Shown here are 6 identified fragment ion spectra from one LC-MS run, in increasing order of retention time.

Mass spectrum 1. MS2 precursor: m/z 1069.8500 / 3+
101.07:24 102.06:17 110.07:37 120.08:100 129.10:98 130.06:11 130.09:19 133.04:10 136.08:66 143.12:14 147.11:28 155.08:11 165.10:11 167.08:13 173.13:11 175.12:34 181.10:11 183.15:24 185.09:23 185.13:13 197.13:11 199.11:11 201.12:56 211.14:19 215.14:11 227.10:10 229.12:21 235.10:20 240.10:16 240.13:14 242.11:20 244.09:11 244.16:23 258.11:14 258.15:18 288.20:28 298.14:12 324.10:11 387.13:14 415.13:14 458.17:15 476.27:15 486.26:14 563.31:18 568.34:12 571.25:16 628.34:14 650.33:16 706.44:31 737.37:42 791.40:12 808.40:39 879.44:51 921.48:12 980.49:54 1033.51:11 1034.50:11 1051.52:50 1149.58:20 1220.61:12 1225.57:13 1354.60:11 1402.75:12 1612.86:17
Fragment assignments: y1 +K at 147.11, y4 +SLE at 476.27, y5 +S at 563.31, y6 +S at 650.33, y7 +S at 737.37, y8 +A at 808.40, b2 +DI at 229.12, b4 +KE at 486.26, b9 at 1149.58, b10 +A at 1220.61, y1-H2O at 129.10, y1-NH3 at 130.09, y2-H2O at 258.15, b8-NH3 at 1033.51, a2 at 201.12, Imm-Q at 101.07, Imm-E at 102.06, Imm-F at 120.08, Imm-C(cam) at 133.04, Imm-Y at 136.08
Top candidate: DIKEKLC[+57.0215]YVALDFEQEM[+15.9949]ATVASSSSLEK
Assignment confidence: 90%
Other contenders: none

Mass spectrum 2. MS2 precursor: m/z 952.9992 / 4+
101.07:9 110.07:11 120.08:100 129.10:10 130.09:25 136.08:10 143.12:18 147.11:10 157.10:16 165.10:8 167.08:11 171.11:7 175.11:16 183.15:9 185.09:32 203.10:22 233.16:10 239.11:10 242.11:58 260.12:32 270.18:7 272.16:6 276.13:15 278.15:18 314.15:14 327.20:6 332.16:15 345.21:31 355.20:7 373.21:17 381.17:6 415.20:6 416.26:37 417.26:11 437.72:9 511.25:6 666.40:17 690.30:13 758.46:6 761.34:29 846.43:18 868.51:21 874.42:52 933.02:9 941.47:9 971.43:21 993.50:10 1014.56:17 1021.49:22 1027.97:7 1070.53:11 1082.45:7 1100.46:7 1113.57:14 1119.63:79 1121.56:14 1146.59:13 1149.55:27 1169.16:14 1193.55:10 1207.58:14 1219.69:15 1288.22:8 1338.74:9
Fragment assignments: y4 at 416.26, y12²⁺ at 666.40, y14²⁺ +AL at 758.46, y16²⁺ +GY at 868.51, y17²⁺ +E at 933.02, y18²⁺ +Y at 1014.56, y20²⁺ +PI at 1119.63, y21²⁺ +V at 1169.16, y22²⁺ +T at 1219.69, y23²⁺ +H at 1288.22, y24²⁺ +T at 1338.74, b2 +TT at 203.10, b3 +G at 260.12, b4 +I at 373.21, b2-H2O at 185.09, b3-H2O at 242.11, b4-H2O at 355.20, a2 at 175.11, a4 at 345.21, int. GIV at 270.18, int. TGI at 272.16, Imm-H at 110.07, Imm-Y at 136.08
Top candidate: TTGIVMDSGDGVTHTVPIYEGYALPHAILRLDLAGR
Assignment confidence: 90%
Other contenders: none

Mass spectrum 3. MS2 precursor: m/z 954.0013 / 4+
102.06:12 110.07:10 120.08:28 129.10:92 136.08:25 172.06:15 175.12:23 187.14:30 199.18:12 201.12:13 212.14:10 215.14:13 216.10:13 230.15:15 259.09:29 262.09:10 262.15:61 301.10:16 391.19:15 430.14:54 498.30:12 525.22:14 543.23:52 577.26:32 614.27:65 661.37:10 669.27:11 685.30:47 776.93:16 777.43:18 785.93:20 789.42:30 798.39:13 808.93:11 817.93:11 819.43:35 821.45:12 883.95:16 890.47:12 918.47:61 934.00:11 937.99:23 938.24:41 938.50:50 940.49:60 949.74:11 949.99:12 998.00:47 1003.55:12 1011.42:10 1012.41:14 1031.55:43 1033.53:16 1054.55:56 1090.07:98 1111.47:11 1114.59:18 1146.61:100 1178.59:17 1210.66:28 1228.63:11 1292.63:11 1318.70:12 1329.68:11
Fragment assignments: y1 +R at 175.12, y2 +S at 262.15, y3 +E at 391.19, y5 +GE at 577.26, y14²⁺ at 819.43, y15²⁺ +E at 883.95, y16²⁺ +L at 940.49, y17²⁺ +D at 998.00, y18²⁺ +L at 1054.55, y19²⁺ +A at 1090.07, y20²⁺ +L at 1146.61, y21²⁺ +K at 1210.66, b4 at 498.30, b5 +Y at 661.37, b6 +Q at 789.42, b7 +E at 918.47, b8 +L at 1031.55, b9 +M[+15.9949] at 1178.59, b10 +N at 1292.63, b13²⁺ +TKL at 817.93, b9-CH4SO at 1114.59, b10-CH4SO at 1228.63, b11-CH4SO at 1329.68, b13-H2O²⁺ at 808.93, a2 at 199.18, a7 at 890.47, a8 at 1003.55, p-CH4SO⁴⁺ at 937.99, p-NH3⁴⁺ at 949.74, int. TL-CO at 187.14, int. TK-H2O at 212.14, int. TL at 215.14, int. NT at 216.10, int. TK at 230.15, int. EE at 259.09, int. M[+15.9949]N at 262.09, Imm-E at 102.06, Imm-Y at 136.08, p-CH4SO⁴⁺+i at 938.24, p-CH4SO⁴⁺+2i at 938.50, p-NH3⁴⁺+i at 949.99
Top candidate: LLRDYQELM[+15.9949]NTKLALDLEIATYRTLLEGEESR
Assignment confidence: 99%
Other contenders: none

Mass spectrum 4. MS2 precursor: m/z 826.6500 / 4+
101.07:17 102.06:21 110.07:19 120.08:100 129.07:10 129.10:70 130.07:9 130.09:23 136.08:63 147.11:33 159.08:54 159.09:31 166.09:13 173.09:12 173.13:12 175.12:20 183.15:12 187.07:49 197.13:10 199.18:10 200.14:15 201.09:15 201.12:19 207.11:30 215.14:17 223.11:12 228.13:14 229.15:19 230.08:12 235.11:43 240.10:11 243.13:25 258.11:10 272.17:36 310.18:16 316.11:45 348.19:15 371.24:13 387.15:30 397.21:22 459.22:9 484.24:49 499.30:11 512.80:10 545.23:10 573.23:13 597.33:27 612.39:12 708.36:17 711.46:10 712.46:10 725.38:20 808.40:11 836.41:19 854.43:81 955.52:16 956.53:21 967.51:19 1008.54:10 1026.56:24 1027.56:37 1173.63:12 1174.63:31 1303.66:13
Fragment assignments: y1 +K at 147.11, y2 +Y at 310.18, y3 +S at 397.21, y4 +S at 484.24, y5 +I at 597.33, y6 +Q at 725.38, y7 +E at 854.43, y8 +I at 967.51, b2 +DA at 187.07, b3 +E at 316.11, b4 +A at 387.15, b5 +W at 573.23, y1-H2O at 129.10, y1-NH3 at 130.09, y6-NH3 at 708.36, y7-H2O at 836.41, a2 at 159.08, a5 at 545.23, int. AE-CO at 173.09, int. IS-CO at 173.13, int. LT-H2O at 197.13, int. NI-CO at 200.14, int. AE at 201.09, int. IS at 201.12, int. LT at 215.14, int. NI at 228.13, int. DN at 230.08, int. EQ-H2O at 240.10, int. EL at 243.13, int. EQ at 258.11, Imm-Q at 101.07, Imm-E at 102.06, Imm-F at 120.08, Imm-Y at 136.08, Imm-W at 159.09
Top candidate: DAEAWFNEKSKELTTEIDNNIEQISSYK isolated at M+1
Assignment confidence: 85%
Other contenders: another sequence or form, probability 15%

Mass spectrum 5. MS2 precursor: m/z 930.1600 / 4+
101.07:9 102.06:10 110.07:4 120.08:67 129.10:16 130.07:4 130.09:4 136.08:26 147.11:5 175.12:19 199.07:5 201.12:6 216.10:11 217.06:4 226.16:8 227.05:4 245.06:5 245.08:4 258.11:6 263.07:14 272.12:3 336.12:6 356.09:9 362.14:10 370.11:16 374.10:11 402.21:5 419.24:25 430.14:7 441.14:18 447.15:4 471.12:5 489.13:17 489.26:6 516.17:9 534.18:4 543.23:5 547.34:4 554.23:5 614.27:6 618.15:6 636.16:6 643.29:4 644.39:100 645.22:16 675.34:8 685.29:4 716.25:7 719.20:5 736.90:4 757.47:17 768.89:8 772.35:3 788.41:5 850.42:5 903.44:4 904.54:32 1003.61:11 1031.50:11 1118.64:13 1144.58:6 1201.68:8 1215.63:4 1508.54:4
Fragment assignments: y1 +R at 175.12, y3 +PF at 419.24, y4 +K at 547.34, y5 +P at 644.39, y6 +I at 757.47, y7 +F at 904.54, y8 +V at 1003.61, y9 +D at 1118.64, y13²⁺ at 768.89, y17²⁺ at 1031.50, y3-NH3 at 402.21, y13-CH4SO²⁺ at 736.90, int. SQ at 216.10, int. PK at 226.16, int. ED at 245.08, int. M[+15.9949]D at 263.07, int. GDV at 272.12, int. YGD at 336.12, int. MTE at 362.14, Imm-Q at 101.07, Imm-E at 102.06, Imm-F at 120.08, Imm-Y at 136.08
Top candidate: C[+57.0215]TEDMTEDELREFFSQYGDVM[+15.9949]DVFIPKPFR
Assignment confidence: 90%
Other contenders: none

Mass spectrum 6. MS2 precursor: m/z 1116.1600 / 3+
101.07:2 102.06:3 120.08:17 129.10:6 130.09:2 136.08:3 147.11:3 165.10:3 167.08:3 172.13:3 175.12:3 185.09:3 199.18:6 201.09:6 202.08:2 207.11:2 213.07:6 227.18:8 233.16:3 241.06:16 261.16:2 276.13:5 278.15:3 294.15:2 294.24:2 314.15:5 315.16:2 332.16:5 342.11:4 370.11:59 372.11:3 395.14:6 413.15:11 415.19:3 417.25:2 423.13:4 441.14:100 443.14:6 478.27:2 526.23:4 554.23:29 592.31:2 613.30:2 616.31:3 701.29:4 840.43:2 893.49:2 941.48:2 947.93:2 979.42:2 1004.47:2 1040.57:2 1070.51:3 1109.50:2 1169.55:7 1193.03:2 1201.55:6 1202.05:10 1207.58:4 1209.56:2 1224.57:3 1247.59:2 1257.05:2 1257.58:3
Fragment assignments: y1 +K at 147.11, y2 +M at 278.15, y4 +SI at 478.27, y5 +N at 592.31, y7 +TF at 840.43, y8 +T at 941.48, y9 +E at 1070.51, y10 +H at 1207.58, y1-H2O at 129.10, y1-NH3 at 130.09, Imm-Q at 101.07, Imm-E at 102.06, Imm-F at 120.08
Top candidate: [+42.0106]-C[+57.0215]PEALFQPC[+57.0215]FLGMESC[+57.0215]GIHETTFNSIMK
Assignment confidence: 90%
Other contenders: none

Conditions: Material from Homo sapiens was analysed. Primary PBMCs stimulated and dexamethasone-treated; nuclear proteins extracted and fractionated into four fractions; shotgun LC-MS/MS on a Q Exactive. Proteins were digested with trypsin. The technique used to fragment the peptides was HCD.